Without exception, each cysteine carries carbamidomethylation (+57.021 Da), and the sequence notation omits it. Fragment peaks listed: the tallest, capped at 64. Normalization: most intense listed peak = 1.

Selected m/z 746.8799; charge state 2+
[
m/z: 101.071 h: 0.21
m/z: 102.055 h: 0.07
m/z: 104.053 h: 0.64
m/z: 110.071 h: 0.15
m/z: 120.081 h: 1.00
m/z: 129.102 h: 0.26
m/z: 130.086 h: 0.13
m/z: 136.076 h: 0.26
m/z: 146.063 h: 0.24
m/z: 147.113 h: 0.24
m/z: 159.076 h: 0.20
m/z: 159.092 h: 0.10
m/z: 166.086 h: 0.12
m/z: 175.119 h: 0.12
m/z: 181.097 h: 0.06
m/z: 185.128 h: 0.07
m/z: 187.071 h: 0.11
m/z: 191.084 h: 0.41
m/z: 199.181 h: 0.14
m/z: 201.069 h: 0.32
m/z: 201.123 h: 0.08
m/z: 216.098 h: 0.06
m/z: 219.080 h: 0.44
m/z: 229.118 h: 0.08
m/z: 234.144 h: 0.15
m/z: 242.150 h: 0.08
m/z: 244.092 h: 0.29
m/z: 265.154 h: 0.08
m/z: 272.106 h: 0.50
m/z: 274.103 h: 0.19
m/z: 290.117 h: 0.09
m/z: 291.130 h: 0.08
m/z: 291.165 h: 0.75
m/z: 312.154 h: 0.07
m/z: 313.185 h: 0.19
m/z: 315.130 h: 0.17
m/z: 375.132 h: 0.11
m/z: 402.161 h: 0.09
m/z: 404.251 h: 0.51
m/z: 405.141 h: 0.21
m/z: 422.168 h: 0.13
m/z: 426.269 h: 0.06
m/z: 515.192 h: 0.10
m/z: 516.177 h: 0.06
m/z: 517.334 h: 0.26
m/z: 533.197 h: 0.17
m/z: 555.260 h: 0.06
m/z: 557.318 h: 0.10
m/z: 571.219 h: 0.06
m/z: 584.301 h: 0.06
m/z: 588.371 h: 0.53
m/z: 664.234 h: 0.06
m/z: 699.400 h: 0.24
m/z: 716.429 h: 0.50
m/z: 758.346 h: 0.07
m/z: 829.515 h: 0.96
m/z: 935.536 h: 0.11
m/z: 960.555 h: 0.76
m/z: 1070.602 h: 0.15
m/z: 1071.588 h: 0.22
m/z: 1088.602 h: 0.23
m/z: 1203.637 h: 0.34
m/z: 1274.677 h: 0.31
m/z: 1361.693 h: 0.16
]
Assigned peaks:
| m/z | ion |
|---|---|
| 829.515 | y8+ |
| 960.555 | y9+ |
| 291.165 | y3+ |
| 104.053 | imm M |
| 588.371 | y6+ |
| 404.251 | y4+ |
| 272.106 | b3-H2O+ |
| 716.429 | y7+ |
| 219.080 | b2+ |
| 191.084 | a2+ |
| 1203.637 | y11+ |
| 201.069 | b2-H2O+ |
| 1274.677 | y12+ |
| 244.092 | int. DQ |
| 517.334 | y5+ |
| 129.102 | y1-H2O+ |
| 699.400 | y7-NH3+ |
| 147.113 | y1+ |
| 1088.602 | y10+ |
| 1071.588 | y10-NH3+ |
| 405.141 | b4+ |
| 101.071 | imm Q |
| 159.076 | int. SA |
| 313.185 | int. LQA |
| 274.103 | int. SAD |
| 315.130 | int. ADQ |
| 533.197 | b5+ |
| 1361.693 | y13+ |
| 1070.602 | y10-H2O+ |
| 234.144 | y2+ |
| 130.086 | y1-NH3+ |
| 375.132 | int. DQM |
| 187.071 | int. AD |
| 515.192 | b5-H2O+ |
| 290.117 | b3+ |
| 402.161 | int. SADQ |
| 242.150 | int. LQ |
| 185.128 | int. AL |
| 516.177 | b5-NH3+ |
| 426.269 | int. LQAL |
| 664.234 | b6+ |
| 216.098 | int. DQ-CO |
Putative peptide: MSADQMLQALLGSK
Estimated probability: 0.99
Modifications: none; Chemical formula: C62H109N17O21S2; Calculated monoisotopic mass: 1491.7425 Da; Error: +1.8 ppm; Explained intensity: 78%; Cleavages seen: 13 of 13; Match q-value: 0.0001; Protein match: Troponin I type 2a (Skeletal, fast), tandem duplicate 1 isoform X1 (tnni2a.1, A0AC58IV62); Species: Danio rerio; Observed mass: 1491.745 Da; Order taken from the database: none

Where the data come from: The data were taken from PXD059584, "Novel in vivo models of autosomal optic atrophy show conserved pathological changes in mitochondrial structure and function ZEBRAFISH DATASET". The specimen is from Danio rerio. Recorded for this sample: material: larval heads. Protease used: trypsin. The instrument in this experiment was Q Exactive. Multiply charged fragments may be listed at their singly charged m/z, since the data were charge-deconvoluted.